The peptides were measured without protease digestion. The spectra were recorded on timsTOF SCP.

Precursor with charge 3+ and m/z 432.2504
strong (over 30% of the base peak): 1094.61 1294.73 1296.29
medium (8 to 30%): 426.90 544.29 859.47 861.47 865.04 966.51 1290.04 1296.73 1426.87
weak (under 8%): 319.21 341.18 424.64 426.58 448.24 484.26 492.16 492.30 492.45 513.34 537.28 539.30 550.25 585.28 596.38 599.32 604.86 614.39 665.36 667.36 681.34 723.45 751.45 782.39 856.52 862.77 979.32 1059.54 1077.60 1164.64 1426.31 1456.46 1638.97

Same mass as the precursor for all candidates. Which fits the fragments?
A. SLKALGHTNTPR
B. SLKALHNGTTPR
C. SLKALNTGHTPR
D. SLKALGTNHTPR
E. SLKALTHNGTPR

E, peptide SLKALTHNGTPR. Looking at matched b and y ions, we get 5 for A, 5 for B, 5 for C, 5 for D and 10 for E.

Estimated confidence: 99%
Fragment annotation: 341.18: y6^2+, 426.58: p-17^3+, 448.24: y8^2+, 513.34: b5, 539.30: y10-17^2+, 544.29: y5, 596.38: b6-18, 614.39: b6, 681.34: y6, 723.45: a7, 751.45: b7, 782.39: y7, 966.51: y9, 1077.60: y10-17, 1094.61: y10, 1294.73: p